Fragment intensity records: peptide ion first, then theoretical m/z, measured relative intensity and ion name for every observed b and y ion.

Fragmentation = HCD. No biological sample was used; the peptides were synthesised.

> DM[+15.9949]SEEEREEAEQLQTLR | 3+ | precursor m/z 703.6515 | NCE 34
175.119[290] y1
263.070[270] b2
288.203[90] y2
350.102[40] b3
389.251[150] y3
517.309[250] y4
630.393[310] y5
686.863[120] y11 2+
751.384[160] y12 2+
758.452[180] y6
815.905[300] y13 2+
880.427[210] y14 2+
887.495[110] y7
923.943[999] y15 2+
958.532[130] y8
1087.574[30] y9
1351.495[40] b11

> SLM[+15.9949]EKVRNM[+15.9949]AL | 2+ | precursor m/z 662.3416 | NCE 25
201.123[100] b2
203.139[60] y2
348.159[110] b3
350.174[50] y3
464.217[70] y4
477.201[180] b4
488.766[70] y8 2+
561.276[320] b9 2+
562.284[999] y9 2+
596.794[729] b10 2+
605.296[80] b5
618.826[80] y10 2+
620.318[370] y5
704.365[260] b6
719.387[450] y6
847.482[280] y7
860.466[60] b7
974.509[80] b8
976.524[290] y8
1123.560[160] y9

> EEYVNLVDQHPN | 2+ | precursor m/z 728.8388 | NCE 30
133.061[120] y1
230.114[609] y2
259.092[240] b2
367.172[260] y3
422.156[50] b3
495.231[270] y4
521.224[80] b4
610.258[839] y5
635.267[80] b5
664.318[400] y11 2+
709.326[999] y6
748.351[110] b6
822.410[430] y7
936.453[519] y8
1227.564[60] b10

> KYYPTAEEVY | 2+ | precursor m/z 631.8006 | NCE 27
182.081[779] y1
281.150[160] y2
292.166[20] b2
455.229[240] b3
491.729[50] b8 2+
552.282[20] b4
653.329[60] b5
724.366[140] b6
808.372[90] y7
853.409[300] b7
971.436[10] y8
982.452[999] b8
1081.520[539] b9